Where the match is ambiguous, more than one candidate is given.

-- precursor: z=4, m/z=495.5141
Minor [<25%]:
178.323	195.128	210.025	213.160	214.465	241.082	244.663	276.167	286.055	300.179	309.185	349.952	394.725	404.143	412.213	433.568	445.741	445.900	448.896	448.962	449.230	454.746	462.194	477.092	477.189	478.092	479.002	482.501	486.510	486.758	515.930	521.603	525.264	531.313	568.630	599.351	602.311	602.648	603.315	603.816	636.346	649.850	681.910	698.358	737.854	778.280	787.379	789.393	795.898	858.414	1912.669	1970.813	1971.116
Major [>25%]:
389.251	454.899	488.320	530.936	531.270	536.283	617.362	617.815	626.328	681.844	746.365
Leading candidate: HVTTIVHPADYQEVLTR
Confidence: 0.99
Competing matches: n/a
Elemental formula: C88H139N25O27
Precursor error: +0.0 ppm
Bonds covered: 8 of 16
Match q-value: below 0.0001
Precursor neutral mass: 1978.027 Da
Order taken from the database: H1-H7, P8-D10
Ions assigned: 276.167 y2; 389.251 y3; 195.128 y3^2; 488.320 y4; 244.663 y4^2; 617.362 y5; 309.185 y5^2; 454.746 y7^2; 394.725 b7^2; 536.283 b10^2; 617.815 b11^2; 412.213 b11^3; 681.844 b12^2; 454.899 b12^3; 746.365 b13^2; 795.898 b14^2; 530.936 b14^3; 568.630 b15^3; 602.311 b16^3; 599.351 y5-H2O; 300.179 y5-H2O^2; 445.741 y7-H2O^2; 737.854 b13-NH3^2; 787.379 b14-NH3^2; 213.160 int(IV); 531.270 b14^3 13C

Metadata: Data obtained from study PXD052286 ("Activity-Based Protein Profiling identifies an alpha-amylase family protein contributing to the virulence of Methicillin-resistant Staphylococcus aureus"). The sample was obtained from Staphylococcus aureus. Experimental condition: strain: USA300 JE2; material: cells; medium: tryptic soy agar with 100 mM MgCl2; time: 24 h growth; extract: streptavidin enrichment of probe-labelled proteins. The sample was digested using trypsin. Fragmentation by CID; spectra measured on LTQ Orbitrap.